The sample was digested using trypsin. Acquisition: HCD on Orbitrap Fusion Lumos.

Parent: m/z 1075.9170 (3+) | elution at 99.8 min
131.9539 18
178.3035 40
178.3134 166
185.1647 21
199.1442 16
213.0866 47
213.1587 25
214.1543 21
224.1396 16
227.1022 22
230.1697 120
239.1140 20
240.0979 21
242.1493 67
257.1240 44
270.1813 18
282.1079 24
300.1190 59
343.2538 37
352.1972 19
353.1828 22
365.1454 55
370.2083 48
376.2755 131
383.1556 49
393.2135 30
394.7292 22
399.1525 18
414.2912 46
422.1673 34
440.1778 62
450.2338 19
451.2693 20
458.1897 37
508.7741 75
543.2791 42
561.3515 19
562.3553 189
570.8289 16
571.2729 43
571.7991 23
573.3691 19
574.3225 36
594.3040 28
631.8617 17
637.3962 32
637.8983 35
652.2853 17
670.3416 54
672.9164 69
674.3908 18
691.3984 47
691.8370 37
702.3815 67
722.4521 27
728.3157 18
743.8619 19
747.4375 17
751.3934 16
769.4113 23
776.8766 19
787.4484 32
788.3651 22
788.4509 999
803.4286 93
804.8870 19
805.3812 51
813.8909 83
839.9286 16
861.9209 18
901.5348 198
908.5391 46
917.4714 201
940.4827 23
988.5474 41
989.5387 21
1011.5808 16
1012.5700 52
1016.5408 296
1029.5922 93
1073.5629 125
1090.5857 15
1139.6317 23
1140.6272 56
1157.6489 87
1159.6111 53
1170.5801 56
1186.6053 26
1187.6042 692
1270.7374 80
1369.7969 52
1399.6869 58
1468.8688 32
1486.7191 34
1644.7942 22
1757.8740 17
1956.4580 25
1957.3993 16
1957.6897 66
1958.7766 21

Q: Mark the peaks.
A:
376.28 y1
562.36 y2
691.40 y3
788.45 y4
394.73 y4^2+
901.53 y5
451.27 y5^2+
1029.59 y6
1157.65 y7
1270.74 y8
1369.80 y9
1468.87 y10
343.25 b1
414.29 b2
574.32 b3
702.38 b4
803.43 b5
917.47 b6
1016.54 b7
1073.56 b8
1187.60 b9
1399.69 b11
1486.72 b12
1644.79 b14
1757.87 b15
1011.58 y6-18
1012.57 y6-17
1139.63 y7-18
1140.63 y7-17
1170.58 b9-17
674.39 a4
988.55 a7
1159.61 a9
185.16 LV-28 internal
199.14 VV internal
213.09 PD internal
213.16 LV internal
214.15 IQ-28 internal
227.10 PE internal
242.15 IQ internal
257.12 QQ internal
270.18 GLV internal
282.11 PDS-18 internal
300.12 PDS internal
370.21 IQQ internal
458.19 PDSTG internal
571.27 PDSTGL internal
230.17 whole tag

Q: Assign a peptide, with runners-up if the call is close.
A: [+229.1629]-LAC[+57.0215]QTNVGNPDSTGLVVIQQLPEWK[+229.1629]
Conf.: 0.99

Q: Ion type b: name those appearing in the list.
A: b1, b2, b3, b4, b5, b6, b7, b8, b9, b11, b12, b14 and b15.

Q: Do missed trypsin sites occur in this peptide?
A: Count: 0.

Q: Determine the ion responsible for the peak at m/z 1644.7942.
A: mz=1644.7942; ion=b14; description=the first 14 residues (LACQTNVGNPDSTG), charge 1+